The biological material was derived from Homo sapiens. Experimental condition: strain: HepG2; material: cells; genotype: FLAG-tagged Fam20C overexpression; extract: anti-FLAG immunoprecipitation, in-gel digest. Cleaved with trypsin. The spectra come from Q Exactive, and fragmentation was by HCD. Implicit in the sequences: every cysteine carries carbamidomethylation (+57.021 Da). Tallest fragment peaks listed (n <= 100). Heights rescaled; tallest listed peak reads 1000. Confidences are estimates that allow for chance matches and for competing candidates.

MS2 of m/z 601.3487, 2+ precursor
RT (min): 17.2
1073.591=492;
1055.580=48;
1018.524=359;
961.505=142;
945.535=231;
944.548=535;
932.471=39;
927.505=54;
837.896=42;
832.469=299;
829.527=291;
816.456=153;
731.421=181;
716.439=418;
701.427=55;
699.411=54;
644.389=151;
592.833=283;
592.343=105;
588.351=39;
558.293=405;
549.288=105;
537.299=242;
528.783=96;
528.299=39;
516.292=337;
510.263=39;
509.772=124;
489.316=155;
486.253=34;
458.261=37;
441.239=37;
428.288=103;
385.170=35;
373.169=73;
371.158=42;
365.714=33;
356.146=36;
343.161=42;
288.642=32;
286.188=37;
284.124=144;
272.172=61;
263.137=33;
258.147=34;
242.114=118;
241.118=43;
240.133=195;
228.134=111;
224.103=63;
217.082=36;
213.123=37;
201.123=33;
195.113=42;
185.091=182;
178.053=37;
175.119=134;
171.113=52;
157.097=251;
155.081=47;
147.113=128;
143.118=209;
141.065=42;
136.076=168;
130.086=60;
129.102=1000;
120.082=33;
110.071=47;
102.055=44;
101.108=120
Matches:
1) KEDINLSVRK [99%]
Mods: none
Formula: C51H92N16O17
Theoretical neutral mass: 1200.6826 Da
Precursor error: +0.2 ppm
Share of listed intensity explained: 49%
Cleavages seen: 6 of 9
Source protein: Pachytene checkpoint protein 2 homolog (TRIP13, Q15645)
Protein positions: 35-44
Organism: Homo sapiens
Precursor neutral mass: 1200.683 Da
Peak identities:
mz,ion
101.108,a(1)
102.055,imm(E)
129.102,y(1)-H2O
130.086,y(1)-NH3
147.113,y(1)
240.133,b(2)-H2O
241.118,b(2)-NH3
258.147,b(2)
286.188,y(2)-NH3
343.161,DIN internal
356.146,b(3)-NH3
373.169,b(3)
441.239,b(8)-H2O^2
458.261,a(4)
486.253,b(4)
489.316,y(4)
528.299,b(9)^2
528.783,y(9)-NH3^2
537.299,y(9)^2
592.343,parent-H2O^2
592.833,parent-NH3^2
699.411,y(6)-NH3
716.439,y(6)
829.527,y(7)
944.548,y(8)
1055.580,b(9)
1073.591,y(9)